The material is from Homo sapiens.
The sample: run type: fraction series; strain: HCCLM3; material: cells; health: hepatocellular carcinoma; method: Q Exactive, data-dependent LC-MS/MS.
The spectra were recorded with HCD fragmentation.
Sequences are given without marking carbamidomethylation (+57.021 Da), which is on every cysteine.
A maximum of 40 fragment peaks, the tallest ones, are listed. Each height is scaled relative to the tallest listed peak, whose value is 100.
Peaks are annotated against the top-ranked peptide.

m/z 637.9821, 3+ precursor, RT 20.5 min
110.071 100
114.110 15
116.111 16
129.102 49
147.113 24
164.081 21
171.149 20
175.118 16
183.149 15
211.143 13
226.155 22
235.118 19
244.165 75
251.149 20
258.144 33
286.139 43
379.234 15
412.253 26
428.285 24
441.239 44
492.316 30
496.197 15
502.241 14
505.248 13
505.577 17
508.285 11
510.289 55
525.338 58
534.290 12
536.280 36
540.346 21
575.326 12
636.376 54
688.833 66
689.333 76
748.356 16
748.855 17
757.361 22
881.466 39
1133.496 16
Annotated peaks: 147.113 y1+; 244.165 y2+; 412.253 y4+; 540.346 y5+; 881.466 y8+; 441.239 y8++; 688.833 y12++; 757.361 y13++; 286.139 b3+; 536.280 b5+; 129.102 y1-H2O+; 226.155 y2-H2O+; 748.356 y13-H2O++; 748.855 y13-NH3++; 258.144 a3+; 508.285 a5+; 235.118 internal HP; 251.149 internal IH; 496.197 internal HPCT; 110.071 imm. H; 689.333 y12++ M+1
Likeliest peptide: N[+0.9840]GIIHPCTHPEDKPAPK
Confidence: almost certain, 99%
Molecular formula: C83H130N24O26S; Monoisotopic mass: 1910.9309 Da; Precursor mass error: -3.3 ppm; Protein's organism: Homo sapiens; Precursor neutral mass: 1910.924 Da